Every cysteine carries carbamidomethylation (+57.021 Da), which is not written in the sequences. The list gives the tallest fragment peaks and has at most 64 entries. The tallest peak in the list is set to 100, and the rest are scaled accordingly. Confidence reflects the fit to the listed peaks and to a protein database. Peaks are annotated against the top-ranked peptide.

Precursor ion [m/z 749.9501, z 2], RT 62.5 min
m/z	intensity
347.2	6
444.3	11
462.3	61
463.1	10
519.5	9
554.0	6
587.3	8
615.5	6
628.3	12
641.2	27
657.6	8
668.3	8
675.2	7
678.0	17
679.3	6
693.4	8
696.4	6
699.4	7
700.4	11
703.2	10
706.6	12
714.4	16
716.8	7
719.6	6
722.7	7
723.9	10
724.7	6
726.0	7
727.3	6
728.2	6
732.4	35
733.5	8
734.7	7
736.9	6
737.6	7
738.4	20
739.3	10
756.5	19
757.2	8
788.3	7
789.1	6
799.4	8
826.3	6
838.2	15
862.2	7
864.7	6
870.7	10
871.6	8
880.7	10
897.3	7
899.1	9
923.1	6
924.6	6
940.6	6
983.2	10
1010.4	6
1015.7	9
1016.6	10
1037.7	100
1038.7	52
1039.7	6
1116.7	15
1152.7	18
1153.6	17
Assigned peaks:
699.4 → y6+
756.5 → y7+ +G
940.6 → y9+ +AI
1037.7 → y10+ +P
519.5 → y10++
1152.7 → y11+ +D
641.2 → y12++ +K
714.4 → y13++ +F
347.2 → b3+ +AFK
462.3 → b4+ +D
444.3 → b4-H2O+
1038.7 → y10+ 13C
Best candidate: AFKDPAIGQLLLGR, 99%
PTMs: none
Chemical formula: C69H115N19O18
Precursor mass error: +12.6 ppm
Backbone bonds with an ion: 7 of 13
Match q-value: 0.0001
Observed mass: 1497.886 Da

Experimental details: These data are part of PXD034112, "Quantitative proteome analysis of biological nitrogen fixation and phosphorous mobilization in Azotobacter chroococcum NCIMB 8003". Sample details: organism: Azotobacter chroococcum; strain: NCIMB 8003; material: cells. The digestion used trypsin. Mass spectrometer Orbitrap Fusion, fragmentation CID. The fragment scans are low resolution (about ±0.5 m/z).